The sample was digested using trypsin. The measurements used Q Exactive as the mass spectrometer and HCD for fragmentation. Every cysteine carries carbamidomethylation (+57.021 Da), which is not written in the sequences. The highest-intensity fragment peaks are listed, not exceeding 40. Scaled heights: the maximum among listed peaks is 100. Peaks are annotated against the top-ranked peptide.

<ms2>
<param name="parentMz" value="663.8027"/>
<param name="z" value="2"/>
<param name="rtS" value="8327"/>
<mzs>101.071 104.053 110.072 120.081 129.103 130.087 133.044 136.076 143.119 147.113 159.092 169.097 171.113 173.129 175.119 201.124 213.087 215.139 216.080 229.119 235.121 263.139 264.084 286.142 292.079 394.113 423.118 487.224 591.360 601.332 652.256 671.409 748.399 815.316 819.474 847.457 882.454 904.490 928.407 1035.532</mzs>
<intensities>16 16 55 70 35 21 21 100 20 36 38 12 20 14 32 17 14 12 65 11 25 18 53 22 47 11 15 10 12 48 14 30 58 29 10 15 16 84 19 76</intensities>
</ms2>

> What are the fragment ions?
104.053 (immonium M), 120.081 (immonium F), 133.044 (a1), 173.129 (int IS-CO), 175.119 (y1), 201.124 (int IS), 264.084 (a2), 292.079 (b2), 423.118 (b3), 601.332 (y5), 748.399 (y6), 904.490 (y8), 1035.532 (y9)

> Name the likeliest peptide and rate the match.
#1 CMMGVFPEISR: very strong, 99%

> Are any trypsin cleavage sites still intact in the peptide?
None present.

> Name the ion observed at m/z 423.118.
The ion at m/z 423.118 is b3, corresponding to the first 3 residues (CMM), charge 1+.